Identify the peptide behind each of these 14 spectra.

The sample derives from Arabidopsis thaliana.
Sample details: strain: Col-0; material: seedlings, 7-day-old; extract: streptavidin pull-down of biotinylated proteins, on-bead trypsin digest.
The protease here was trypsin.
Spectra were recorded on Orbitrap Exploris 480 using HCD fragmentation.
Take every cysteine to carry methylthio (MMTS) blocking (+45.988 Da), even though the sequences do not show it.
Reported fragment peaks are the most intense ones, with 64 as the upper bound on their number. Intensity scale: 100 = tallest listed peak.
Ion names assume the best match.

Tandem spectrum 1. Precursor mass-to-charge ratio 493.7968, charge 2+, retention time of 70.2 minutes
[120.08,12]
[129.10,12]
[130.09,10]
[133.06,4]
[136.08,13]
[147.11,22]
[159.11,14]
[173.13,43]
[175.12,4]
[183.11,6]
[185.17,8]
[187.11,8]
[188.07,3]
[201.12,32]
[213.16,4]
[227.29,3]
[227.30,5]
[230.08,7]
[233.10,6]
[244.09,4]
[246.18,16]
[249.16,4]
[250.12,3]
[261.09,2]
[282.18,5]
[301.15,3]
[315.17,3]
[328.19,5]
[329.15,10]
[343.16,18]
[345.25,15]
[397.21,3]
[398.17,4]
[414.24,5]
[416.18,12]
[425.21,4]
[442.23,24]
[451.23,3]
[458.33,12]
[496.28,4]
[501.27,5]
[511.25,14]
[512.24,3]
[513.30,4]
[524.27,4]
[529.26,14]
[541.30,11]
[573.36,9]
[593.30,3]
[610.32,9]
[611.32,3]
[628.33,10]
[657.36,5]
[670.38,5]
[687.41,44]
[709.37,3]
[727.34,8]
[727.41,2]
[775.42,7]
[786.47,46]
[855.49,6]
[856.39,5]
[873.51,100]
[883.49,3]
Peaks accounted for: y1 +K = 147.11, y2 +V = 246.18, y3 +V = 345.25, y4 +L = 458.33, y5 +D = 573.36, y6 +N = 687.41, y7 +V = 786.47, y8 +S = 873.51, b2 +IS = 201.12, b4 +VN = 414.24, b5 +D = 529.26, y1-H2O = 129.10, y1-NH3 = 130.09, y6-NH3 = 670.38, y8-H2O = 855.49, b2-H2O = 183.11, b3-H2O = 282.18, b4-NH3 = 397.21, b5-H2O = 511.25, a2 = 173.13, a5 = 501.27, internal-SV-CO = 159.11, internal-LV-CO = 185.17, internal-SV = 187.11, internal-LV = 213.16, internal-ND = 230.08, internal-SVN = 301.15, internal-DLV = 328.19, internal-VND = 329.15, internal-NDL = 343.16, internal-SVND = 416.18, internal-VNDL = 442.23
Proposed peptide: ISVNDLVVK - 0.99

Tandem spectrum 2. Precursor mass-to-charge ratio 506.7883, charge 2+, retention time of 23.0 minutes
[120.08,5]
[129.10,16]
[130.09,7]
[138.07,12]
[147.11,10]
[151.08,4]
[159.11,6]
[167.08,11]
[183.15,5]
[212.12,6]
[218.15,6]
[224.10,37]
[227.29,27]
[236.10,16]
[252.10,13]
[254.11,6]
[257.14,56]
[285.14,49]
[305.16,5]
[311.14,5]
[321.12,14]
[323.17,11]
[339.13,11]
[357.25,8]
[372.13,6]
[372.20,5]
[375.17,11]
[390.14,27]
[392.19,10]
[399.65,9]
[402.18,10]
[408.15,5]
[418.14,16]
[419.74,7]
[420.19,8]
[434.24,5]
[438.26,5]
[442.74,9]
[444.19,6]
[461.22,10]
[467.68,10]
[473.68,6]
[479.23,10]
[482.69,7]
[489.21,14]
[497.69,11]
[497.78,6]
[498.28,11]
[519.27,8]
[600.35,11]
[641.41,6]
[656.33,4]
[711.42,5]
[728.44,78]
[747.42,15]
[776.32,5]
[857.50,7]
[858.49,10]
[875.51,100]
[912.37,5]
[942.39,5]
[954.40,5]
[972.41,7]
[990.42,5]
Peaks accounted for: y1 +K = 147.11, y3 +PI = 357.25, y5 +QR = 641.41, y6 +S = 728.44, y7 +F = 875.51, y7++ = 438.26, b2 +HF = 285.14, b5 +SQR = 656.33, y1-H2O = 129.10, y1-NH3 = 130.09, y6-NH3 = 711.42, y7-H2O = 857.50, y7-NH3 = 858.49, a2 = 257.14, parent-H2O++ = 497.78, parent-NH3++ = 498.28, internal-SQR = 372.20, internal-FSQR = 519.27, immonium F = 120.08
Proposed peptide: HFSQRPIK - 0.99

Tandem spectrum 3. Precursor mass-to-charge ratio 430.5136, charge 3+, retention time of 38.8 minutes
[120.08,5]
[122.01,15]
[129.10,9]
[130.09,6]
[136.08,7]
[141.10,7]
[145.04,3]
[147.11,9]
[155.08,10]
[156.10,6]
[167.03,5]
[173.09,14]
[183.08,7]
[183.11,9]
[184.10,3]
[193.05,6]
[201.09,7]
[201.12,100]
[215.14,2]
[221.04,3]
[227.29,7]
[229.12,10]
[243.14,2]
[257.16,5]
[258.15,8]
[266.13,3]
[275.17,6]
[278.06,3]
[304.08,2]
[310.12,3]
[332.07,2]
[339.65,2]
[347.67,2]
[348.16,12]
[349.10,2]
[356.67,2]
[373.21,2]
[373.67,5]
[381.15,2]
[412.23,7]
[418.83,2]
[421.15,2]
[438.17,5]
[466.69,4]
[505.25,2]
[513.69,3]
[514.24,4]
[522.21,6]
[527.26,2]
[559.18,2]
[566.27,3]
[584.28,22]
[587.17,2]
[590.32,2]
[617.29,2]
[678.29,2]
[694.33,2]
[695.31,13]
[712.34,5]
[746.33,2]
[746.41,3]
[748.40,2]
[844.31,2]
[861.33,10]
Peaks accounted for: y1 +K = 147.11, y2 +Q = 275.17, y3 +H = 412.23, y4 +D = 527.26, y5 +G = 584.28, y6 +Q = 712.34, y6++ = 356.67, y7 +C = 861.33, y8++ +A = 466.69, b2 +DL = 229.12, y1-H2O = 129.10, y1-NH3 = 130.09, y2-H2O = 257.16, y2-NH3 = 258.15, y5-H2O = 566.27, y6-H2O = 694.33, y6-NH3 = 695.31, y6-H2O++ = 347.67, y6-NH3++ = 348.16, y7-NH3 = 844.31, y9-H2O++ = 522.21, a2 = 201.12, internal-EA-CO = 173.09, internal-EA-H2O = 183.08, internal-AC-CO = 193.05, internal-EA = 201.09, internal-LE-CO = 215.14, internal-AC = 221.04, internal-LE = 243.14, internal-HQ = 266.13, internal-CQ = 278.06, internal-GDH = 310.12, internal-ACQ = 349.10, internal-DHQ = 381.15, internal-QGDH = 438.17
Proposed peptide: DLEACQGDHQK - 0.99

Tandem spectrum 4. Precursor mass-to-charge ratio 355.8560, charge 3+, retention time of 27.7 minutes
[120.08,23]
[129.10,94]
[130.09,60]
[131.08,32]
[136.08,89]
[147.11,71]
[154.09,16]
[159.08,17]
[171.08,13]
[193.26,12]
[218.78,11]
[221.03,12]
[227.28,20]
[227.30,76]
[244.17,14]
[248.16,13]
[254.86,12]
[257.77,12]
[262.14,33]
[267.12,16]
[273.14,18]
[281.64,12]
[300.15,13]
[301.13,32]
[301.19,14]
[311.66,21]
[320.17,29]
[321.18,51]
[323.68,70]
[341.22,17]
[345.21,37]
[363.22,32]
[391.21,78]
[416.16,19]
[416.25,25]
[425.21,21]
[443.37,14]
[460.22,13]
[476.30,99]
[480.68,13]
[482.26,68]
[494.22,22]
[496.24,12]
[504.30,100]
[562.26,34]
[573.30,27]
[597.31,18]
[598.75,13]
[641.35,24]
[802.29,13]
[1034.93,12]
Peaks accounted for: y1 +K = 147.11, y2 +D = 262.14, y3 +Y = 425.21, y4 +H = 562.26, y4++ = 281.64, b2 +RY = 320.17, b3 +A = 391.21, b4 +I = 504.30, b5 +H = 641.35, b5++ = 321.18, b7++ +YD = 460.22, y1-H2O = 129.10, y1-NH3 = 130.09, a3 = 363.22, a4 = 476.30, internal-HY-CO = 273.14, internal-HY = 301.13, internal-HYD = 416.16, immonium Y = 136.08
Proposed peptide: RYAIHYDK - 0.90

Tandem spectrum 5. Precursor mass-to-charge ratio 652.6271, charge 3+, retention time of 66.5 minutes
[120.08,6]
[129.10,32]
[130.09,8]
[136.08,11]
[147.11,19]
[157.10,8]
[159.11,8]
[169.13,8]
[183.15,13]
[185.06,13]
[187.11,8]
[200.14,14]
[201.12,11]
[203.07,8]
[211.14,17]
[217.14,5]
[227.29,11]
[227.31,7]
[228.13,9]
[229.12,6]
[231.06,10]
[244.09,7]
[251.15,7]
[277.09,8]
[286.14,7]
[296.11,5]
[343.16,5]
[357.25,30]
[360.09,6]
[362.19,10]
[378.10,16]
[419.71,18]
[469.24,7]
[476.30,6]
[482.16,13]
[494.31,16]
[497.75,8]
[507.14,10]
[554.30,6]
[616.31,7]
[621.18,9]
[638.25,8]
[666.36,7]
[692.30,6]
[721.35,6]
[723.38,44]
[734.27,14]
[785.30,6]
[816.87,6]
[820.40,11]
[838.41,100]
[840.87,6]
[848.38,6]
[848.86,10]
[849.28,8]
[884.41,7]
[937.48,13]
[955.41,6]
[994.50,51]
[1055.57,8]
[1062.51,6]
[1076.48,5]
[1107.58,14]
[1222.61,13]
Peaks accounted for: y1 +K = 147.11, y3 +PL = 357.25, y4 +H = 494.31, y6 +GD = 666.36, y7 +G = 723.38, y7++ = 362.19, y8 +D = 838.41, y8++ = 419.71, y9 +V = 937.48, y9++ = 469.24, y10 +G = 994.50, y10++ = 497.75, y11 +L = 1107.58, y11++ = 554.30, y12 +D = 1222.61, b2 +DD = 231.06, b3 +M[Oxidation] = 378.10, b4 +E = 507.14, b5 +N = 621.18, b6 +L = 734.27, y1-H2O = 129.10, y1-NH3 = 130.09, y4-H2O = 476.30, y8-H2O = 820.40, b3-H2O = 360.09, b7-CH4SO = 785.30, b9-CH4SO = 955.41, a2 = 203.07, internal-GV = 157.10, internal-PL-CO = 183.15, internal-NL-CO = 200.14, internal-LD-CO = 201.12, internal-PL = 211.14, internal-NL = 228.13, internal-LD = 229.12, internal-EN = 244.09, internal-M[Oxidation]E = 277.09, internal-DLG = 286.14, internal-NLD = 343.16
Proposed peptide: DDM[Oxidation]ENLDLGVDGGDHPLK - 0.99

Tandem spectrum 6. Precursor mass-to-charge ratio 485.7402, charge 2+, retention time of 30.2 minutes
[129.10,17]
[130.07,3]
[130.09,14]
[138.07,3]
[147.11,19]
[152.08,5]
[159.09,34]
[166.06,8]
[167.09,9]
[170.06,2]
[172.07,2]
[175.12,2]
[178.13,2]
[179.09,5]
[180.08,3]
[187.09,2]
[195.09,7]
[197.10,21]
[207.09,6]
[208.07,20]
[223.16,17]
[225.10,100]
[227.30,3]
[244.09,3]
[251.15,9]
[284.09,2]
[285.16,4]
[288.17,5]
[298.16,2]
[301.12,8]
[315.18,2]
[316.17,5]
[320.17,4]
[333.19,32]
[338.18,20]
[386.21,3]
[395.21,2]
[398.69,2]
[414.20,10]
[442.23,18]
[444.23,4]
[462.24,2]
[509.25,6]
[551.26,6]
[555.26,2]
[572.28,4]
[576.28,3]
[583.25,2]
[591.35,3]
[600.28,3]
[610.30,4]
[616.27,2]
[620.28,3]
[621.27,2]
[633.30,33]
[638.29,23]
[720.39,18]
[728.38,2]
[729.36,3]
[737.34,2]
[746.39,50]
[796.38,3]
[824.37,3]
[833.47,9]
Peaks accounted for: y1 +K = 147.11, y2 +W = 333.19, y3 +E = 462.24, y4 +N = 576.28, y5 +G = 633.30, y6 +L = 746.39, y7++ +H = 442.23, b2 +SH = 225.10, b3 +L = 338.18, b4 +G = 395.21, b5 +N = 509.25, b6 +E = 638.29, b7 +W = 824.37, y1-H2O = 129.10, y1-NH3 = 130.09, y2-H2O = 315.18, y2-NH3 = 316.17, y3-H2O = 444.23, y5-NH3 = 616.27, y6-H2O = 728.38, y6-NH3 = 729.36, b2-H2O = 207.09, b3-H2O = 320.17, b6-H2O = 620.28, a2 = 197.10, a6 = 610.30, a7 = 796.38, internal-GN = 172.07, internal-HL-CO = 223.16, internal-NE = 244.09, internal-HL = 251.15, internal-LGN = 285.16, internal-GNE = 301.12, internal-LGNE = 414.20, immonium W = 159.09
Proposed peptide: SHLGNEWK - 0.99

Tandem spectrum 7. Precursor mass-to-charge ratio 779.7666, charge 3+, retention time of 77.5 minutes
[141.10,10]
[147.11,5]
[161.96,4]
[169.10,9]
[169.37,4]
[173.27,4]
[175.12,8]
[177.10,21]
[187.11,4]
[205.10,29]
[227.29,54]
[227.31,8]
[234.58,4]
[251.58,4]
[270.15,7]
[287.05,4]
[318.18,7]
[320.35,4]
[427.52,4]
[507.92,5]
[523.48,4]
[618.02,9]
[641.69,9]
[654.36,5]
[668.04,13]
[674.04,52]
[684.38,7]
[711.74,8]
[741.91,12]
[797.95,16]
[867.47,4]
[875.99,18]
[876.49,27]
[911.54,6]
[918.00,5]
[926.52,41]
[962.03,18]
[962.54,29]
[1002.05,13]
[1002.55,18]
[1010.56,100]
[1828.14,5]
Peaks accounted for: y1 +R = 175.12, y9 = 911.54, y12++ +HYR = 684.38, y14++ +LN = 797.95, y16++ +GV = 875.99, y17++ +T = 926.52, y18++ +A = 962.03, y19++ +P = 1010.56, y19+++ = 674.04, y20+++ +L = 711.74, b2 +GF = 205.10, b3 +L = 318.18, y16-NH3++ = 867.47, y17-NH3++ = 918.00, y19-NH3++ = 1002.05, a2 = 177.10, internal-PA-CO = 141.10, internal-PA = 169.10, internal-VS = 187.11, internal-PAT = 270.15, y16++ M+1 = 876.49, y18++ M+1 = 962.54, y19-NH3++ M+1 = 1002.55
Proposed peptide: GFLPATGVLNHYRPVAVSPSVR - 0.90

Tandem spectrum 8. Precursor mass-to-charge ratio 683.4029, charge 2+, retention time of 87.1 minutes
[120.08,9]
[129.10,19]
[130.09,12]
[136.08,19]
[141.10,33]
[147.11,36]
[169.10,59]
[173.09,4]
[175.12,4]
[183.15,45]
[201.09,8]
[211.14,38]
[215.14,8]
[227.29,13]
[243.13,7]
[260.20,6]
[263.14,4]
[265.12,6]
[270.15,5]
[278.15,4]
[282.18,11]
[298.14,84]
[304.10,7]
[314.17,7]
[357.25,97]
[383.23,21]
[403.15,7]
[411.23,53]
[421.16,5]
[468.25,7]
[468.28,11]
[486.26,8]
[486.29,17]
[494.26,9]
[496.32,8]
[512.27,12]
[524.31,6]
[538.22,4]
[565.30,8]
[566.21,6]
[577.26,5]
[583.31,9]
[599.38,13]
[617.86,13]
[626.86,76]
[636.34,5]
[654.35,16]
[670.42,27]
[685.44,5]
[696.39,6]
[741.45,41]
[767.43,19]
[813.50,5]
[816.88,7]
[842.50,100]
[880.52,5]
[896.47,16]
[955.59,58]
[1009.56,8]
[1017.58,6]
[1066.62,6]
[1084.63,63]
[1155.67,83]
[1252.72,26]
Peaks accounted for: y1 +K = 147.11, y2 +I = 260.20, y3 +P = 357.25, y4 +E = 486.29, y5 +L = 599.38, y6 +A = 670.42, y7 +A = 741.45, y8 +T = 842.50, y9 +L = 955.59, y10 +E = 1084.63, y11 +A = 1155.67, y12 +P = 1252.72, y12++ = 626.86, b2 +IP = 211.14, b3 +A = 282.18, b4 +E = 411.23, b5 +L = 524.31, b7 +TA = 696.39, b8 +A = 767.43, b9 +L = 880.52, b10 +E = 1009.56, y1-H2O = 129.10, y1-NH3 = 130.09, y4-H2O = 468.28, y10-H2O = 1066.62, y12-H2O++ = 617.86, a2 = 183.15, a4 = 383.23, a5 = 496.32, internal-PA-CO = 141.10, internal-PA = 169.10, internal-TA = 173.09, internal-AE = 201.09, internal-LT = 215.14, internal-EL = 243.13, internal-PAE = 298.14, internal-AEL = 314.17, internal-PAELT = 512.27, internal-PAELTA = 583.31
Proposed peptide: IPAELTAALEPIK - 0.99

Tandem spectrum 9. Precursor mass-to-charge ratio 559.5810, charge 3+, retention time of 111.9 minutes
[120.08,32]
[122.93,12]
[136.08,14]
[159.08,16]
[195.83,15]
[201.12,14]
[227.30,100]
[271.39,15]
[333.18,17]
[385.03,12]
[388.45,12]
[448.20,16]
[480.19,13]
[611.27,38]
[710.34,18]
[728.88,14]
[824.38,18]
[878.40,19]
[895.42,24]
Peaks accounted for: y3 +EGK = 333.18, y4 +D = 448.20, y5 +Y = 611.27, y6 +V = 710.34, y7 +N = 824.38, y8 +A = 895.42, y8-NH3 = 878.40, a2 = 201.12, immonium F = 120.08, immonium Y = 136.08
Proposed peptide: LDACSFVANVYDEGK - 0.90

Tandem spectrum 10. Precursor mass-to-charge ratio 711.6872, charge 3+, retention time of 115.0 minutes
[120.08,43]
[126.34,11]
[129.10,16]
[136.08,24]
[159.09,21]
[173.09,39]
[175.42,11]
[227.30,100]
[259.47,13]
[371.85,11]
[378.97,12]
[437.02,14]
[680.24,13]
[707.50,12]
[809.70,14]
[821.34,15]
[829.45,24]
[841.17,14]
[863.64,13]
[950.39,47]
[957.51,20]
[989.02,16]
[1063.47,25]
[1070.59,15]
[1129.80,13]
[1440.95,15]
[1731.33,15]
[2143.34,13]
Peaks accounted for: y7 = 829.45, y8 +Q = 957.51, y9 +L = 1070.59, b8 = 821.34, b9 +E = 950.39, b10 +L = 1063.47, y1-H2O = 129.10, immonium F = 120.08
Proposed peptide: KFGGSDNDELLQSFTSLFK - 0.90

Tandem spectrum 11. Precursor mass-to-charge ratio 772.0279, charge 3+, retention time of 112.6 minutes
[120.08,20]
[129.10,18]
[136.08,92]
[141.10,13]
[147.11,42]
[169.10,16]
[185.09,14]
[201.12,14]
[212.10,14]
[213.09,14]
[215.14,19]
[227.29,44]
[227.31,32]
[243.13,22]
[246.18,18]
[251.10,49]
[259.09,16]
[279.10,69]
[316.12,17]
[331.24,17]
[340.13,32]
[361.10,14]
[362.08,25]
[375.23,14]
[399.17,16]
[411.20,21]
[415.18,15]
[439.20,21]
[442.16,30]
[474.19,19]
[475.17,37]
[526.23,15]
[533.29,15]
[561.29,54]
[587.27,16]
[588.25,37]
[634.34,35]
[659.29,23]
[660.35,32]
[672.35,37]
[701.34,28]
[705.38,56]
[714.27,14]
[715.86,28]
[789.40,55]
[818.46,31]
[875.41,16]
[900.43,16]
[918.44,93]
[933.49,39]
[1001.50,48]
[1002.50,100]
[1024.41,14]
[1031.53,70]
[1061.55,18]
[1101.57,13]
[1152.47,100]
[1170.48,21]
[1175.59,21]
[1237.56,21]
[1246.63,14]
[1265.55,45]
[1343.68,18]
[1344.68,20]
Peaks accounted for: y1 +K = 147.11, y2 +V = 246.18, y3 +E = 375.23, y5 +GE = 561.29, y6 +V = 660.35, y7 +E = 789.40, y8 +E = 918.44, y9 +I = 1031.53, b11 = 1170.48, y1-H2O = 129.10, y8-H2O = 900.43, b3-H2O = 340.13, b4-H2O = 439.20, b8-H2O = 875.41, b9-H2O = 1024.41, b11-H2O = 1152.47, b12-H2O = 1265.55, internal-GEE = 316.12, internal-EEVG = 415.18
Proposed peptide: EPMVIGHECAGIIEEVGEEVK - 0.90

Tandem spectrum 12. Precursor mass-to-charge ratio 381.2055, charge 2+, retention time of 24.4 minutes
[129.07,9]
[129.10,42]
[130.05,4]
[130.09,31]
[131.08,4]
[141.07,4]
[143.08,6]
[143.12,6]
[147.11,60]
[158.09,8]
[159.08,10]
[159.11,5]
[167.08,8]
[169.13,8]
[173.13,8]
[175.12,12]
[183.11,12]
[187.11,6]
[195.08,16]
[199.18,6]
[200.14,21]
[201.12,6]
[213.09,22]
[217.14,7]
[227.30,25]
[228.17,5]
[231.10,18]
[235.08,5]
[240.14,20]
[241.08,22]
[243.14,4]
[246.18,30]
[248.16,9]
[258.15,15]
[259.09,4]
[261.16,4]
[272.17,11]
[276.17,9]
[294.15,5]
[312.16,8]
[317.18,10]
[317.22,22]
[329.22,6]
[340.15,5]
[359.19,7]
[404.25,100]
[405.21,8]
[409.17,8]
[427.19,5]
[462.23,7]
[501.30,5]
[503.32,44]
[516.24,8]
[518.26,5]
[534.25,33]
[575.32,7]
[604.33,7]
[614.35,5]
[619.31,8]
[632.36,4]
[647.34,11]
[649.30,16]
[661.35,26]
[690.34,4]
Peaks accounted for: y1 +K = 147.11, y2 +V = 246.18, y3 +A = 317.22, y4 +S = 404.25, y5 +V = 503.32, y6 +E = 632.36, b2 +EE = 259.09, y1-H2O = 129.10, y1-NH3 = 130.09, y2-H2O = 228.17, y6-H2O = 614.35, b2-H2O = 241.08, b3-H2O = 340.15, b4-H2O = 427.19, a2 = 231.10, internal-SA-CO = 131.08, internal-SA-H2O = 141.07, internal-SA = 159.08, internal-VS-CO = 159.11, internal-VS = 187.11, internal-VSA-H2O = 240.14, internal-VSA = 258.15
Proposed peptide: EEVSAVK - 0.99

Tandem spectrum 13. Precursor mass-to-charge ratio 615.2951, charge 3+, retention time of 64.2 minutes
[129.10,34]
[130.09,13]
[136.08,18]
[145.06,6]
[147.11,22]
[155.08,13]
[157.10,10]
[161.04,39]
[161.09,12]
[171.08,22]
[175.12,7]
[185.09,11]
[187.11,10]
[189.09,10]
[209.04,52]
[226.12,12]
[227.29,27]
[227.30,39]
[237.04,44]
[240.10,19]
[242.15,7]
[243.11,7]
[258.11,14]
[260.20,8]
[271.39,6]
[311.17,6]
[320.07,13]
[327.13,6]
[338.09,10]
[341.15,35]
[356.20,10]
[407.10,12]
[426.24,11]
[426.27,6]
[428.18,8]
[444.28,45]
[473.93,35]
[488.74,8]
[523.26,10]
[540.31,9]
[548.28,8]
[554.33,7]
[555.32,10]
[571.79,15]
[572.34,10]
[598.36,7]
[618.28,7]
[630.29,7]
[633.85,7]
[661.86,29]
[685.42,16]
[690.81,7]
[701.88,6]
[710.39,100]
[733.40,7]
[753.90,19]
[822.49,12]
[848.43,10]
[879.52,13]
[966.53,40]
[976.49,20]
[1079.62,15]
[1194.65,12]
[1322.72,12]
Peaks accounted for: y1 +K = 147.11, y2 +L = 260.20, y4 +PS = 444.28, y5 +Q = 572.34, y6 +L = 685.42, y7 +H = 822.49, y8 +G = 879.52, y9 +S = 966.53, y10 +I = 1079.62, y10++ = 540.31, y11 +D = 1194.65, y13 +GA = 1322.72, y13++ = 661.86, y14++ +P = 710.39, y15++ +S = 753.90, b2 +SC = 237.04, b3 +T = 338.09, y1-H2O = 129.10, y1-NH3 = 130.09, y4-H2O = 426.27, y5-H2O = 554.33, y5-NH3 = 555.32, b3-H2O = 320.07, b4-H2O = 407.10, a2 = 209.04, internal-SG = 145.06, internal-PG = 155.08, internal-SP-CO = 157.10, internal-TS-CO = 161.09, internal-TS-H2O = 171.08, internal-SP = 185.09, internal-TS = 189.09, internal-QP = 226.12, internal-LQ = 242.15, internal-PGAD = 341.15, internal-LQPS = 426.24
Proposed peptide: SCTSPGADISGHLQPSLK - 0.99

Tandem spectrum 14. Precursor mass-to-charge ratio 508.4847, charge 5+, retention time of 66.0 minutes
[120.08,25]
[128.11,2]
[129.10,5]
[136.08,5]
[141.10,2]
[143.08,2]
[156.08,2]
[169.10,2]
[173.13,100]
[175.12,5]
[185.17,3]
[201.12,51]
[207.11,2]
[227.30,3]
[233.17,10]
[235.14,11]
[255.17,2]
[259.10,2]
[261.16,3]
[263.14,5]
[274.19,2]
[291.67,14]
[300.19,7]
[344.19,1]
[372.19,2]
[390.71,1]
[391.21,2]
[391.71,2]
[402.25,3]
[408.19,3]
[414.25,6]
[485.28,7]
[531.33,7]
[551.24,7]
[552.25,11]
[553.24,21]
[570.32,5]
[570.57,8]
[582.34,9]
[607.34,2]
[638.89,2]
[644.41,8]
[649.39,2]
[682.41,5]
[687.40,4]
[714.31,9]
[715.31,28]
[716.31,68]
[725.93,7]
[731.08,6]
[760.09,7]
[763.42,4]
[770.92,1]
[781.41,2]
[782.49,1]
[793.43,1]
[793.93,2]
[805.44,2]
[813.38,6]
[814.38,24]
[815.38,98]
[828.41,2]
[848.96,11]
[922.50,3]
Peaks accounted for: y1 +R = 175.12, y4 +AAP = 414.25, y5 +A = 485.28, y6 +P = 582.34, y6++ = 291.67, y12++ = 638.89, y13++ +S = 682.41, y14++ +S = 725.93, y20+++ = 687.40, y21+++ +M = 731.08, y22+++ +S = 760.09, b2 +LF = 261.16, a2 = 233.17, immonium F = 120.08
Proposed peptide: LFSMDRPAGLSSSLRPLKPAAAPR - 0.90